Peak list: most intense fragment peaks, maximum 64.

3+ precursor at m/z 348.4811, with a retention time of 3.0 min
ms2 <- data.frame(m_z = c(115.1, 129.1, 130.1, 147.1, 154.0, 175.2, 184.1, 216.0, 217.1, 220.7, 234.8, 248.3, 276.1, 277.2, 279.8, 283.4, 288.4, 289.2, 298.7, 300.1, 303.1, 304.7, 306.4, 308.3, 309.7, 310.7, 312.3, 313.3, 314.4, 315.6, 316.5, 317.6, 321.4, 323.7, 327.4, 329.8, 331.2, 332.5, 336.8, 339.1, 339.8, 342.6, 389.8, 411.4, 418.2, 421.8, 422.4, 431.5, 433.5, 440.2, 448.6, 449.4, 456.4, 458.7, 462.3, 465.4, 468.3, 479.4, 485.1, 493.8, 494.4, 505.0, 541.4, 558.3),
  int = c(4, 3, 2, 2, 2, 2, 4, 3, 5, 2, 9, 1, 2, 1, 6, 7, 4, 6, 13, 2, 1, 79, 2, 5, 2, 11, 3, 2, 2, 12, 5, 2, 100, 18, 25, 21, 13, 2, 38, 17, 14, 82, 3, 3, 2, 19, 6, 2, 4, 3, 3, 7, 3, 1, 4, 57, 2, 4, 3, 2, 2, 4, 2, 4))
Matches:
* GGSM[Oxidation]HM[Oxidation]YTK | 0.98
Molecular formula: C42H66N12O15S2
Error: +0.3 ppm
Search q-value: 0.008
Interpreted peaks:
* 342.6 = precursor-H2O+++
* 465.4 = y(7)++
* 329.8 = y(8)+++
* 421.8 = y(6)++
* 339.1 = y(5)-H2O++
* 331.2 = b(4)-H2O
* 310.7 = y(7)+++
* 234.8 = b(5)-H2O++
* 558.3 = y(4)
* 184.1 = b(3)-H2O
* 115.1 = b(2)

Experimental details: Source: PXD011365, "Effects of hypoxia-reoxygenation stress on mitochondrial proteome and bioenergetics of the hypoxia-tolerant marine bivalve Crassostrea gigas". Species sampled: Magallana gigas. Conditions of this sample: material: gill mitochondria. The peptides come from proteins digested with trypsin. Tandem mass spectra were obtained by CID. Low-resolution MS/MS; allow 0.5 m/z on fragment masses.